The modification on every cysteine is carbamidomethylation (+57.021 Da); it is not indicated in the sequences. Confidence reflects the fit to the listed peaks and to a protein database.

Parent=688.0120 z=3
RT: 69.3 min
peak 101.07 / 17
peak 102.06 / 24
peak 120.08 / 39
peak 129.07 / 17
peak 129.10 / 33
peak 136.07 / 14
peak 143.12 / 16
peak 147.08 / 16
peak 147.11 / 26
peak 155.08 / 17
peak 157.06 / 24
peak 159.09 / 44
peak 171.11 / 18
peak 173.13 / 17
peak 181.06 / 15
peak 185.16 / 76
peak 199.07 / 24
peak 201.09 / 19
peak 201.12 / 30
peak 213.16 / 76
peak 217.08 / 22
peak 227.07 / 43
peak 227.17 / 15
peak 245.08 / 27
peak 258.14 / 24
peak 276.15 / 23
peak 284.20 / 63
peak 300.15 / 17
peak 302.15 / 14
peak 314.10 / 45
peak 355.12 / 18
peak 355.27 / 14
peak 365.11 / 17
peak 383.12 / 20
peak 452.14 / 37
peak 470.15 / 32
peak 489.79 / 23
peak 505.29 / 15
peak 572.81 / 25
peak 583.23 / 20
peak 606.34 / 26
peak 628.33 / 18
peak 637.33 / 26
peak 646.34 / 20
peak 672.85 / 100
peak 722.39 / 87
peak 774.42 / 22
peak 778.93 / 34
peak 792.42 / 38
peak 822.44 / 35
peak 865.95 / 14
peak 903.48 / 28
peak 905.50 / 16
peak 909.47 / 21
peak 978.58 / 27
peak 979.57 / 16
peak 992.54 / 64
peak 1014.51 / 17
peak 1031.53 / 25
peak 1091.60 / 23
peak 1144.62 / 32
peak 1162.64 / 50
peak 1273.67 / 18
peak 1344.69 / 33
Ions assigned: 101.07 [immonium Q] | 102.06 [a1] | 129.10 [y1-H2O] | 143.12 [int. VA-CO] | 147.11 [y1] | 171.11 [int. VA] | 173.13 [int. SL-CO] | 185.16 [int. LV-CO] | 201.09 [int. AE] | 201.12 [int. SL] | 213.16 [int. LV] | 217.08 [a2] | 227.07 [b2-H2O] | 245.08 [b2] | 258.14 [y2-H2O] | 276.15 [y2] | 284.20 [int. LVA] | 300.15 [int. VAE] | 314.10 [b3-H2O] | 572.81 [y9²⁺] | 628.33 [y5-H2O] | 637.33 [y10²⁺] | 646.34 [y5] | 672.85 [y11²⁺] | 722.39 [y12²⁺] | 778.93 [y13²⁺] | 822.44 [y14²⁺] | 865.95 [y15²⁺] | 903.48 [y7] | 909.47 [y16²⁺] | 1014.51 [y8-NH3] | 1031.53 [y8] | 1144.62 [y9] | 1344.69 [y11]
Peptide: EDSSSLVAELQEKLQEEK
Certainty: secure
Modifications: none; Cleavages seen: 13 of 17; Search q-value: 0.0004; Residues the ladder does not order: E1-D2, E12-K13, L14-E16

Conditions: Organisms in this study: Mus musculus and Rattus norvegicus. Sample details: material: brain plasma membrane-enriched fraction; genotype: TRPC1 knockout; treatment: affinity purification with anti-TRPC1 antibodies (1A+1B); extract: solubilised in ComplexioLyte CL-91. Proteins were cut into peptides with trypsin.